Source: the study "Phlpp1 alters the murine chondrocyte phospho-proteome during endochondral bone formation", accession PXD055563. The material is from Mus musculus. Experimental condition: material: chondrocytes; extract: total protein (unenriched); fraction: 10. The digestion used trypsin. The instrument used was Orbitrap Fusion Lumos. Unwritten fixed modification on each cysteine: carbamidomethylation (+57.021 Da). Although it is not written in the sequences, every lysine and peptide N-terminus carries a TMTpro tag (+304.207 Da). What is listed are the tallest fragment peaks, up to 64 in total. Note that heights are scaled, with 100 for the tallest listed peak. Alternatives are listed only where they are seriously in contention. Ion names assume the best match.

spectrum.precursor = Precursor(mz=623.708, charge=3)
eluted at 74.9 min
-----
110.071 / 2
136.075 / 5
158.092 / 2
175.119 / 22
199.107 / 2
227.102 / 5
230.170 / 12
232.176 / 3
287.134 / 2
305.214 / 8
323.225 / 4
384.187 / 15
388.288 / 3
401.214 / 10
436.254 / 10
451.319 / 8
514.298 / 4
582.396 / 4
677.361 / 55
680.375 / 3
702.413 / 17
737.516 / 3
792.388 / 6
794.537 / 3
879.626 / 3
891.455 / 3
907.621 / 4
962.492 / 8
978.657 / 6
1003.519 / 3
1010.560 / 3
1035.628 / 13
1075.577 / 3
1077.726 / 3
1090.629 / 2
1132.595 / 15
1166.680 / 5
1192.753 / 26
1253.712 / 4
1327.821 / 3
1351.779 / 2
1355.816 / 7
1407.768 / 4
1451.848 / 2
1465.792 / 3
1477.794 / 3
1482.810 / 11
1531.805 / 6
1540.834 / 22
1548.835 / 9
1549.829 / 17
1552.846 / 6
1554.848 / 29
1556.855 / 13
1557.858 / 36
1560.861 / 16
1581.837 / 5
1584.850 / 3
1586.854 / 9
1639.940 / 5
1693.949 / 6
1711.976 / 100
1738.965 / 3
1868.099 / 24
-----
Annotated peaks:
175.119,y1
401.214,y3
514.298,y4
677.361,y5
792.388,y6
891.455,y7
962.492,y8
1075.577,y9
1132.595,y10
737.516,b1
794.537,b2
907.621,b3
978.657,b4
1077.726,b5
1192.753,b6
1355.816,b7
158.092,y1-NH3
287.134,y2-NH3
384.187,y3-NH3
879.626,a3
1327.821,a7
136.075,immonium Y
305.214,whole tag
Proposed peptide: KGIAVDYLPER
Probability: 0.99
Mods: only the fixed ones | Molecular formula: C73[13C]14H143N17[15N]4O23 | Calculated monoisotopic mass: 1868.1017 Da | Explained intensity: 33% | Backbone bonds with an ion: 9 of 10 | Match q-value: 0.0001 | From protein: Prolyl 4-hydroxylase subunit alpha-1 (P4ha1, Q60715) | Location: 276-286 | Protein's organism: Mus musculus | Measured neutral mass: 1868.102 Da | Stretches of unproven order: P9-E10